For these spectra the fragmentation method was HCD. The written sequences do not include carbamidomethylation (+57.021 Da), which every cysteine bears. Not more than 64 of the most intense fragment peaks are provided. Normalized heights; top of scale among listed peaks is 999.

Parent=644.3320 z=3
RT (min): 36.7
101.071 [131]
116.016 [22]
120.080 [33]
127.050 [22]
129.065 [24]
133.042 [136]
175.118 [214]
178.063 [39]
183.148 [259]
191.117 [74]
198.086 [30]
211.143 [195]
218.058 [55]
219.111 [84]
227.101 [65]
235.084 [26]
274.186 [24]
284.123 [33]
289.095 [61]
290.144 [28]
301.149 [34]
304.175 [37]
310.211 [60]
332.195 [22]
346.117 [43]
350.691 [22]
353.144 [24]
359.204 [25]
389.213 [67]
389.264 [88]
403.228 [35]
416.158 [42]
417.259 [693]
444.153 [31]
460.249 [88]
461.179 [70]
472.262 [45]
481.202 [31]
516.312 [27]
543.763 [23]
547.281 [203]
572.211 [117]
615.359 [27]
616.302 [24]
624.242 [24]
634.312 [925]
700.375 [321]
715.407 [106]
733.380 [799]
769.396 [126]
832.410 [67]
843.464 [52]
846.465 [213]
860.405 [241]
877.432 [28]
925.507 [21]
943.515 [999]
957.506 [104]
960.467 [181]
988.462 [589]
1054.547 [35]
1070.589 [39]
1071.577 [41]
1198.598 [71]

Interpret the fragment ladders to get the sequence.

In neutral form, the 3+ precursor at m/z 644.3320 has a mass of 1929.974 Da.

y series, C-terminal end first, starting from the mass of water plus a proton (19.018):
y1 175.118: +156.100 = R
y2 290.144: +115.026 = D
y3 389.213: +99.069 = V
y4 460.249: +71.036 = A
y5 547.281: +87.032 = S
y6 634.312: +87.031 = S
y7 733.380: +99.068 = V
y8 846.465: +113.085 = L/I
y9 943.515: +97.050 = P
y10 1071.577: +128.062 = Q
Difference between MH+ and the last y ion: 859.40 = a stretch that the mass alone does not identify

Stepping through the b ions from the N-terminus, beginning from a proton (1.007):
b2 304.175: +303.168 = a gap consistent with F + R
b3 417.259: +113.084 = L/I
b? 700.375: +283.116 = a gap consistent with P + W
b? 860.405: +160.030 = C(+57.02)
b? 988.462: +128.057 = Q
b? 1198.598: +210.136 = a gap consistent with L/I + P

Putting the steps together: <303.168>L<283.116>CQPLVSSAVDR. This is not a full sequence. L is written for L/I.

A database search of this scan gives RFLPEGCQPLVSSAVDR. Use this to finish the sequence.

RF weighs 303.170, for the gap of 303.168.
PEG weighs 283.117, for the gap of 283.116.
The peptide's calculated mass is 1929.973 Da.

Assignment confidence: confident, 99%
Peaks accounted for:
101.07: immonium Q
120.08: immonium F
133.04: immonium C(cam)
175.12: y1+
183.15: internal LP-CO
211.14: internal LP
218.06: internal GC
227.10: internal PE
284.12: internal PEG
289.10: internal CQ
290.14: y2+
304.18: b2+
310.21: internal PLV
346.12: internal GCQ
350.69: b6++
389.21: y3+
389.26: a3+
417.26: b3+
444.15: internal PEGC
460.25: y4+
472.26: y9++
547.28: y5+
572.21: internal PEGCQ
616.30: y11++
634.31: y6+
700.38: b6+
733.38: y7+
832.41: a7+
846.47: y8+
860.41: b7+
925.51: y9-H2O+
943.52: y9+
960.47: a8+
988.46: b8+
1054.55: y10-NH3+
1071.58: y10+
1198.60: b10+